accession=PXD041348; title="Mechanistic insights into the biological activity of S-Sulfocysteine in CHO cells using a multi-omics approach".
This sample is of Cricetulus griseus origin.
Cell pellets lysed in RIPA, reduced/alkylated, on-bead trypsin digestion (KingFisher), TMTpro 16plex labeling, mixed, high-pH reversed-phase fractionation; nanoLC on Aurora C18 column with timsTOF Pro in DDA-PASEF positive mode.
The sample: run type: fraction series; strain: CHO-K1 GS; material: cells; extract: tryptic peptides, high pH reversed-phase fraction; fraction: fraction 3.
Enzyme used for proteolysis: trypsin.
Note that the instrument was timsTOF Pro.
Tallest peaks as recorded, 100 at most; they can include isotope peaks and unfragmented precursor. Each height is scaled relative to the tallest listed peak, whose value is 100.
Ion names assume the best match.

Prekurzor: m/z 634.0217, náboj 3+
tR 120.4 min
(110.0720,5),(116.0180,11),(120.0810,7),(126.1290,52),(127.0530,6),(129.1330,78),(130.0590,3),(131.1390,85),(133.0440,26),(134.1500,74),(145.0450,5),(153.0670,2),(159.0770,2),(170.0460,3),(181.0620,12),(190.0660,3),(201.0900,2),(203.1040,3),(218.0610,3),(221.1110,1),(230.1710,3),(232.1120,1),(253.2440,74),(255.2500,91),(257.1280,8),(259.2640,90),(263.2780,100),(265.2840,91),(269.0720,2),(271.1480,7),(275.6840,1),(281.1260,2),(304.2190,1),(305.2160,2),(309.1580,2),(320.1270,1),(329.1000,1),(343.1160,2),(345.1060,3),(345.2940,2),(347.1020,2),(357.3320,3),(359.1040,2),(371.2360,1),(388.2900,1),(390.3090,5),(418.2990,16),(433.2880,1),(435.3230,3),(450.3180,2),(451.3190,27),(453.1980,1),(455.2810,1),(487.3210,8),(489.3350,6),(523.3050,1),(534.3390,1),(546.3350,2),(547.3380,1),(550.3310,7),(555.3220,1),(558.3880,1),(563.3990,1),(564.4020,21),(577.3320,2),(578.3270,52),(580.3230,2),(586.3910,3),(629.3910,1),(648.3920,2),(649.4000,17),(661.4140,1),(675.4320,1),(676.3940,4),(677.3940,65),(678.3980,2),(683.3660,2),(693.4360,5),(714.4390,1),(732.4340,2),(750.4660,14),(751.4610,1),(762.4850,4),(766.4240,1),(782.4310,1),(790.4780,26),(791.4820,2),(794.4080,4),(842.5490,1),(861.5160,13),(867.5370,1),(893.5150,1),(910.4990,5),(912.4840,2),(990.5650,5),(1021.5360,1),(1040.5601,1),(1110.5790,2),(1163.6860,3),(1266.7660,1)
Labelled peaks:
451.3190	y1
564.4020	y2
693.4360	y3
750.4660	y4
910.4990	y5
1110.5790	y7
418.2990	b1
578.3270	b2
677.3940	b3
790.4780	b4
861.5160	b5
990.5650	b6
675.4320	y3-H2O
1021.5360	y6-H2O
550.3310	a2
649.4000	a3
762.4850	a4
347.1020	int(EC[Carbamidomethyl]G)
133.0440	imm. C(cam)
305.2160	cleaved tag
126.1290	reporter
129.1330	reporter
131.1390	reporter
134.1500	reporter
678.3980	b3 M+1
791.4820	b4 M+1
Leading candidate: [TMTpro]-LC[Carbamidomethyl]VIAEC[Carbamidomethyl]GELK[TMTpro]
Confidence: firm
Modified residues: a TMTpro tag on the N-terminus, carbamidomethylation on C2, carbamidomethylation on C7 and a TMTpro tag on K11
Precursor mass error: -1.2 ppm
Share of listed intensity explained: 49%
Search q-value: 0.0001